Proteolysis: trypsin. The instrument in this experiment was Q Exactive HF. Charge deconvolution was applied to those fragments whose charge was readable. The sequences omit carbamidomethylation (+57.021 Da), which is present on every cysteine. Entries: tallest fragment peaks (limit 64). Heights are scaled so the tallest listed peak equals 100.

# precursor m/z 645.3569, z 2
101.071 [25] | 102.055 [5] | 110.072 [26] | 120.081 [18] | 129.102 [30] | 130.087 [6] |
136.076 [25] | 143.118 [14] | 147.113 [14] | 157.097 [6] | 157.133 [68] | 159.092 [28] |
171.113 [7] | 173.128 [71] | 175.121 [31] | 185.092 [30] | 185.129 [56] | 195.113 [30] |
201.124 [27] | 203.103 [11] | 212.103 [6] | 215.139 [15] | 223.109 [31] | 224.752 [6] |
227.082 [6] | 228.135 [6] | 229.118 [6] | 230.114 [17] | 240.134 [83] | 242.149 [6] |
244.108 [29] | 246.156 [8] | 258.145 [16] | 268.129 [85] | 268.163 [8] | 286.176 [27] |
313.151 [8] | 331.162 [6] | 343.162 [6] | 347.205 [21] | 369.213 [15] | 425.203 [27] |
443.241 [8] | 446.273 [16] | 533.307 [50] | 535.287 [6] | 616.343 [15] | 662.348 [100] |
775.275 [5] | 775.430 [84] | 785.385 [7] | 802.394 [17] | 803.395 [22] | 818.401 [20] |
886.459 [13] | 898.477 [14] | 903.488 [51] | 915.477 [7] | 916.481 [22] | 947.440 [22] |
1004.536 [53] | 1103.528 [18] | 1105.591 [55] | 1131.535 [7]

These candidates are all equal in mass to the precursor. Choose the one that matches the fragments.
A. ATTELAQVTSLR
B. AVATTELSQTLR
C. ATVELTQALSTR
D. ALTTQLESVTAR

Candidate D. Match counts for b and y ions: 2 for A, 3 for B, 1 for C and 12 for D.

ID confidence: almost certain, 99%
Marked peaks: 175.121 [y1] | 246.156 [y2] | 347.205 [y3] | 446.273 [y4] | 533.307 [y5] | 662.348 [y6] | 775.430 [y7] | 903.488 [y8] | 1004.536 [y9] | 1105.591 [y10] | 185.129 [b2] | 286.176 [b3] | 886.459 [y8-NH3] | 443.241 [y8-H2O(2+)] | 268.163 [b3-H2O] | 369.213 [b4-H2O] | 157.133 [a2] | 173.128 [VT-CO internal] | 185.092 [TT-H2O internal] | 201.124 [VT internal] | 203.103 [TT internal] | 212.103 [TQ-H2O internal] | 215.139 [LT internal] | 230.114 [TQ internal] | 242.149 [QL internal] | 313.151 [TTQ-H2O internal] | 331.162 [TTQ internal] | 101.071 [imm(Q)] | 102.055 [imm(E)]